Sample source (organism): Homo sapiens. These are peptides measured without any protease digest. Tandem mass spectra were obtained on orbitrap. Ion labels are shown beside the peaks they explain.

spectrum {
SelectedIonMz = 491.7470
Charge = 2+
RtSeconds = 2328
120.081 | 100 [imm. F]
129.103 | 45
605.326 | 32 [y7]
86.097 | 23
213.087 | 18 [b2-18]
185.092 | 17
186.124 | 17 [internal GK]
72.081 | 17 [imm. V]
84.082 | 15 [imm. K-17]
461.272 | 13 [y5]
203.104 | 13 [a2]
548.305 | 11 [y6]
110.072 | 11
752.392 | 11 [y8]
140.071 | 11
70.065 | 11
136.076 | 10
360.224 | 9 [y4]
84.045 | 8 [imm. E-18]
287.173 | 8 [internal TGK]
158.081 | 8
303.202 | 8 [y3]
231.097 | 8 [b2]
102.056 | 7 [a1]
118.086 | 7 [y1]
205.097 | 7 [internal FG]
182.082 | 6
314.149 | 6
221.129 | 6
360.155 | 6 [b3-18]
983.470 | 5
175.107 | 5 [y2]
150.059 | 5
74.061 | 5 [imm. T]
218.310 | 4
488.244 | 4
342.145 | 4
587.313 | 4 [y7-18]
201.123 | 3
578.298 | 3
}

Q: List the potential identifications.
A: ETFGSTGKGV
Probability correct: 99%

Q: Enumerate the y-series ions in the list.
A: y1, y2, y3, y4, y5, y6, y7 and y8.

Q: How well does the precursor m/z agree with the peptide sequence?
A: Compared with the calculated m/z (491.7456), the error amounts to +2.8 ppm.